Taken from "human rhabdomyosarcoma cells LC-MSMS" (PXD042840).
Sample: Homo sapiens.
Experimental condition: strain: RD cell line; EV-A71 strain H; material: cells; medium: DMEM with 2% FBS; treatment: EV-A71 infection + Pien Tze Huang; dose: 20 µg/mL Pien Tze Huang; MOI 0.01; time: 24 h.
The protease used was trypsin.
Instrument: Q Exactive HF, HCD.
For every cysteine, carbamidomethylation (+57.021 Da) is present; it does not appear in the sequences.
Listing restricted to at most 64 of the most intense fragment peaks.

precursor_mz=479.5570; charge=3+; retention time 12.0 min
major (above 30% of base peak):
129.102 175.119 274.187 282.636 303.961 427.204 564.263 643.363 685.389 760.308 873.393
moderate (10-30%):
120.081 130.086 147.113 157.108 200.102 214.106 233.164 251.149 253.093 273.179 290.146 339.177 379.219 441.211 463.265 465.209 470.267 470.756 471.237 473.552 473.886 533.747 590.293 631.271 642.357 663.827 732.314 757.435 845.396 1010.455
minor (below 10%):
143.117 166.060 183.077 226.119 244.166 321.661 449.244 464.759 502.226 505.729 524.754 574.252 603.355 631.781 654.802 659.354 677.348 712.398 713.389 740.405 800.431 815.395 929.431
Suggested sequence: DRETEELHHDR - 99%
PTMs: none; Mass error: +3.6 ppm; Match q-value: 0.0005; Protein match: Endothelial differentiation-related factor 1 (EDF1, O60869); Residues: 62-72; Protein's organism: Homo sapiens; Observed mass: 1435.649 Da; Peptide ends: one end was not made by the enzyme; Residues whose order the peaks leave open: R2-T4
Identified fragments:
y1-18	157.108
y1	175.119
y3(2+)	214.106
int. LH	251.149
int. HD	253.093
y4(2+)	282.636
y2	290.146
y5(2+)	339.177
y3	427.204
y10(3+)	441.211
prec-18(3+)	473.552
prec-18(3+)+i	473.886
b4	502.226
b8(2+)	505.729
y4	564.263
b5	631.271
y5	677.348
a6	732.314
b6	760.308
a7	845.396
b7	873.393
b8	1010.455